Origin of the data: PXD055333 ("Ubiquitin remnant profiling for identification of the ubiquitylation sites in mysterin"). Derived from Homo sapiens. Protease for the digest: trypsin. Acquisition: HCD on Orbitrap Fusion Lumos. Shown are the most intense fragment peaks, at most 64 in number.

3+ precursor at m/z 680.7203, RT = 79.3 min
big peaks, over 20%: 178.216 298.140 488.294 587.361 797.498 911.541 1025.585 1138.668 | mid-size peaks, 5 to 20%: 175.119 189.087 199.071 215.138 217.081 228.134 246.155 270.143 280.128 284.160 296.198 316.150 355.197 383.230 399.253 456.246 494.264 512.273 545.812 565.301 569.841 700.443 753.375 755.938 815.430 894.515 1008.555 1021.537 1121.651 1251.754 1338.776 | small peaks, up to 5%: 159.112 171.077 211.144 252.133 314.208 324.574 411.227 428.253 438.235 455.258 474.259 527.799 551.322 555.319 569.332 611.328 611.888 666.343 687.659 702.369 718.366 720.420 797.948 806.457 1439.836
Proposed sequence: ESVLTATSILNNPIVK(+114.04)AR, firm
Precursor error: +0.8 ppm
Bonds covered: 16 of 17
Source protein: DBIRD complex subunit ZNF326 (ZNF326, Q5BKZ1)
Observed mass: 2039.139 Da
Order taken from the database: E1-S2
Ions assigned: 175.119: y1 | 246.155: y2 | 488.294: y3 | 587.361: y4 | 700.443: y5 | 797.498: y6 | 399.253: y6 2+ | 911.541: y7 | 1025.585: y8 | 1138.668: y9 | 569.841: y9 2+ | 1251.754: y10 | 1338.776: y11 | 1439.836: y12 | 720.420: y12 2+ | 755.938: y13 2+ | 806.457: y14 2+ | 217.081: b2 | 316.150: b3 | 702.369: b7 | 894.515: y7-NH3 | 1008.555: y8-NH3 | 1121.651: y9-NH3 | 797.948: y14-NH3 2+ | 199.071: b2-H2O | 298.140: b3-H2O | 411.227: b4-H2O | 512.273: b5-H2O | 189.087: a2 | 211.144: int PI | 215.138: int LT | 228.134: int LN | 296.198: int VLT-H2O | 314.208: int VLT | 428.253: int SILN | 455.258: int ILNN